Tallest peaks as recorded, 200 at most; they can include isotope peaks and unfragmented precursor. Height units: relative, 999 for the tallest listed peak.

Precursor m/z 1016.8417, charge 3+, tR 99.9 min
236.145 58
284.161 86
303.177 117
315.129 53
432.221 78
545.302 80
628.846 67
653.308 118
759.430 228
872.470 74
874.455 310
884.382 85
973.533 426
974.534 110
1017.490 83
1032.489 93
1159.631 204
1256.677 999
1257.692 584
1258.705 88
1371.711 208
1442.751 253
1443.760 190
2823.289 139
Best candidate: IAANEYEQLGDTSTLADPSVVDTLIEQR (probable, 90%)
Formula: C130H210N34O50 | Error: +3.2 ppm | Bonds covered: 12 of 27
Fragment assignments:
ion	m/z
internal PSV	284.161
y2	303.177
internal ANE	315.129
y3	432.221
y4	545.302
y11^2+	628.846
y6	759.430
y16^2+	872.470
y7	874.455
y8	973.533
y8 isotope	974.534
b9	1032.489
y10	1159.631
y11	1256.677
y12	1371.711
y13	1442.751
y13 isotope	1443.760

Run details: Protease: trypsin. Tandem mass spectra were obtained on Q Exactive.